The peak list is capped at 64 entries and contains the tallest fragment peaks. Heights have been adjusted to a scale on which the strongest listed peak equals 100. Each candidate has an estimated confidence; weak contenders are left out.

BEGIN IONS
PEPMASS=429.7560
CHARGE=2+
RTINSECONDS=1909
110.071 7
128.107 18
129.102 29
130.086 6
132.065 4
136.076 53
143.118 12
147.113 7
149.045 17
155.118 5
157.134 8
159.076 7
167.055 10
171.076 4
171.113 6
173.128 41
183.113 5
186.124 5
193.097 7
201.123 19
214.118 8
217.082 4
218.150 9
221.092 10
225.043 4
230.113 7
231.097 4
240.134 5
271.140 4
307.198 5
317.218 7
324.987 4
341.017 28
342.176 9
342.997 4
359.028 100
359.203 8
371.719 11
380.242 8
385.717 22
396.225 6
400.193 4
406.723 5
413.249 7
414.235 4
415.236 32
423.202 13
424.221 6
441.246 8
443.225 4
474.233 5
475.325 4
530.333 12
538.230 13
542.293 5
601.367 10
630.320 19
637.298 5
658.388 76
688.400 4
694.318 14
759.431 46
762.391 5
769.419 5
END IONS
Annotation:
- 147.113: y1 +K
- 218.150: y2 +A
- 317.218: y3 +V
- 530.333: y5 +VN
- 601.367: y6 +A
- 658.388: y7 +G
- 759.431: y8 +T
- 201.123: b2 +VT
- 542.293: b6
- 129.102: y1-H2O
- 130.086: y1-NH3
- 413.249: y4-H2O
- 414.235: y4-NH3
- 183.113: b2-H2O
- 240.134: b3-H2O
- 173.128: a2
- 230.113: int(TGA)
- 342.176: int(GAVN)
ID: VTGAVNVAK
Chance of being right: 99%
Mods: none | Molecular formula: C37H67N11O12 | Backbone bonds with an ion: 7 of 8 | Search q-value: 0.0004 | From protein: Perilipin-4 (PLIN4, Q96Q06)

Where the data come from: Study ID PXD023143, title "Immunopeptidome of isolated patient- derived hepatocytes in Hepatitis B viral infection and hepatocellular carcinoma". Source organism: Homo sapiens. The sample: extract: HLA-I bound peptides (immunoprecipitation). The samples were not digested with a protease. Mass spectrometer: Orbitrap Fusion Lumos. Fragmentation method: HCD.